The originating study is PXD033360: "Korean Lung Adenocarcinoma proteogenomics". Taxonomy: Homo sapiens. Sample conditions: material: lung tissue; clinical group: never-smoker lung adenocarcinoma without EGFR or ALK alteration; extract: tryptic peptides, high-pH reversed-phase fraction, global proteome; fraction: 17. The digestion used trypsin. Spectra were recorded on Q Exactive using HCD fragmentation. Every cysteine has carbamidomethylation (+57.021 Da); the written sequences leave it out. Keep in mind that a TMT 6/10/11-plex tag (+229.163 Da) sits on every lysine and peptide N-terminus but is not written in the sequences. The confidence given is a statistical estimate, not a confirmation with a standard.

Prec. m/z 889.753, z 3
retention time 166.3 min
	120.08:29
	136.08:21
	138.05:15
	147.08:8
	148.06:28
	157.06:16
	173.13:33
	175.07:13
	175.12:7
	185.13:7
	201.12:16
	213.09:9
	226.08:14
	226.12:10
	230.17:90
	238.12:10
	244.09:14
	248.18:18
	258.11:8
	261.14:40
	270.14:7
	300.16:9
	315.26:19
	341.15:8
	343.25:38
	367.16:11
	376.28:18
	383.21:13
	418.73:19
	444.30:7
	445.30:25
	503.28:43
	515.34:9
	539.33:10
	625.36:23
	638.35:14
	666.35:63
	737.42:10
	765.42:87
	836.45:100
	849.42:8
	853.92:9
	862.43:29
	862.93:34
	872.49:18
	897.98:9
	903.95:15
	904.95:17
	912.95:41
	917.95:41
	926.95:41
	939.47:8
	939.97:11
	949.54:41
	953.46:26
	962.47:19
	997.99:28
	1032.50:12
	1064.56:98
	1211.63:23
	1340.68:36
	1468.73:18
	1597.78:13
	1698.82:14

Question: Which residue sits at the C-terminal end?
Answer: Residue: glutamate (E).

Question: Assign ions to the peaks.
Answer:
m/z 120.08: imm. F
m/z 136.08: imm. Y
m/z 147.08: int SS-CO
m/z 148.06: y1
m/z 157.06: int SS-H2O
m/z 173.13: int SL-CO
m/z 175.07: int SS
m/z 185.13: int AL
m/z 201.12: int SL
m/z 230.17: tag ion
m/z 258.11: int EQ
m/z 261.14: y2
m/z 300.16: int ALD
m/z 315.26: a1
m/z 343.25: b1
m/z 503.28: b2
m/z 638.35: a3
m/z 666.35: b3
m/z 737.42: a4
m/z 765.42: b4
m/z 836.45: b5
m/z 949.54: b6
m/z 1064.56: b7
m/z 1211.63: b8
m/z 1340.68: b9
m/z 1468.73: b10
m/z 1597.78: b11

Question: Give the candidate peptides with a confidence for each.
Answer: LCYVALDFEQEM(+15.99)ATAASSSSLE
Probability correct: 0.99

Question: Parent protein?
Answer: Actin, cytoplasmic 2 (ACTG1, P63261), residues 216 to 237; the same sequence is also encoded elsewhere (other genes: 2).

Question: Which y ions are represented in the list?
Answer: y1 and y2.